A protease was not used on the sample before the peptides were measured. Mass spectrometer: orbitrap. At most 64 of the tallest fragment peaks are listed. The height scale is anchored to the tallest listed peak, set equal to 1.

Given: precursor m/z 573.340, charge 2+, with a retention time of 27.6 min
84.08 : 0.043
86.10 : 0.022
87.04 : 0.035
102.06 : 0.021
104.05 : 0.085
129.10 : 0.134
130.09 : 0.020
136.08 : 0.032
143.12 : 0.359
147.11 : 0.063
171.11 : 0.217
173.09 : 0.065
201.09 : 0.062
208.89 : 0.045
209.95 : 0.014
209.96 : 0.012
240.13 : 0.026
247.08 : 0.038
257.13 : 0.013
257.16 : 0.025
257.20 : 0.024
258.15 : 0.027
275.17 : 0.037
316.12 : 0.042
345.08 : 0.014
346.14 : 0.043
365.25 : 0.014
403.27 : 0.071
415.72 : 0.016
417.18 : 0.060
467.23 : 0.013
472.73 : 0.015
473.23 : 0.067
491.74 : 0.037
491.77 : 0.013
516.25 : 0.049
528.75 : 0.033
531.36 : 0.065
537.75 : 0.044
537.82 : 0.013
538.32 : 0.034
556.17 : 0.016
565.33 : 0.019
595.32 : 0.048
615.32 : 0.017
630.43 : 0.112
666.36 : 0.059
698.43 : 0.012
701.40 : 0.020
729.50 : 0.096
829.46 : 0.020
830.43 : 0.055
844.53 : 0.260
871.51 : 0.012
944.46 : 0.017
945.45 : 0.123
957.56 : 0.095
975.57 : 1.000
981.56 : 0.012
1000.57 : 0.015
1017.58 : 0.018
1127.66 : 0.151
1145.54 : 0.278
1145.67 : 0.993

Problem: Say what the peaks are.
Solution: 147.11 y1, 275.17 y2, 403.27 y3, 531.36 y4, 630.43 y5, 729.50 y6, 365.25 y6 2+, 844.53 y7, 975.57 y8, 537.82 y9 2+, 171.11 b2, 417.18 b4, 516.25 b5, 615.32 b6, 871.51 b8, 129.10 y1-H2O, 130.09 y1-NH3, 257.16 y2-H2O, 258.15 y2-NH3, 957.56 y8-H2O, 981.56 b9-H2O, 491.77 b9-NH3 2+, 143.12 a2, 1145.67 precursor, 247.08 int. MD, 257.20 int. KK, 346.14 int. VMD, 84.08 imm. K-NH3, 104.05 imm. M

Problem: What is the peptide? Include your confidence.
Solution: AVMDVVKKQK
P(correct): 99%
Probably co-isolated: AEDYAKERY [z=2] - 201.09 b2, 316.12 b3, 467.23 y3, 595.32 y4, 666.36 y5, 944.46 y7